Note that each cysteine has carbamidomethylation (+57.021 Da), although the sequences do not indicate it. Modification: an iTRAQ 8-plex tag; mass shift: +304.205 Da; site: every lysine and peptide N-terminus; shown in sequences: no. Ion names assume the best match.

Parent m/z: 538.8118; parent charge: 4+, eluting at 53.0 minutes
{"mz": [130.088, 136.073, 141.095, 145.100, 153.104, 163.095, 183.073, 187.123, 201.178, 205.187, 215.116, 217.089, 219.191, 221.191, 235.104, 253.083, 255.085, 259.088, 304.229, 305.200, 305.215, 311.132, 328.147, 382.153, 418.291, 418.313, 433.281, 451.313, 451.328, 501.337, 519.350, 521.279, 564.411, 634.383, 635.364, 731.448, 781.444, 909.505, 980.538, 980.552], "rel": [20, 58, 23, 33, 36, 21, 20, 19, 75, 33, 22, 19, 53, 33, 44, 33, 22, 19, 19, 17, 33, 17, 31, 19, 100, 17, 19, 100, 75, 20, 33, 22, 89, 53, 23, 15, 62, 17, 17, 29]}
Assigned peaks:
451.313,y1
564.411,y2
418.291,b1
519.350,b2
634.383,b3
781.444,b4
909.505,b5
980.538,b6
501.337,b2-H2O
305.215,whole tag
Peptide: LTN[+0.9840]FQAQFSFVIK, probability 99%
Modified residues: deamidation on N3; Elemental formula: C88[13C]14H158N22[15N]2O26; Monoisotopic mass: 2151.2190 Da; Error: -0.4 ppm; Share of listed intensity explained: 37%; Bonds covered: 8 of 12; Measured neutral mass: 2151.218 Da; Order taken from the database: Q7-V11

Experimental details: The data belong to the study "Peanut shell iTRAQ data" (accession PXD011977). The sample derives from Arachis hypogaea. Conditions of this sample: run type: fraction series; material: shell; extract: high-pH reversed-phase peptide fraction; itraq channels: mixed treatment conditions. Digestion enzyme: trypsin. MS/MS acquired on TripleTOF 5600.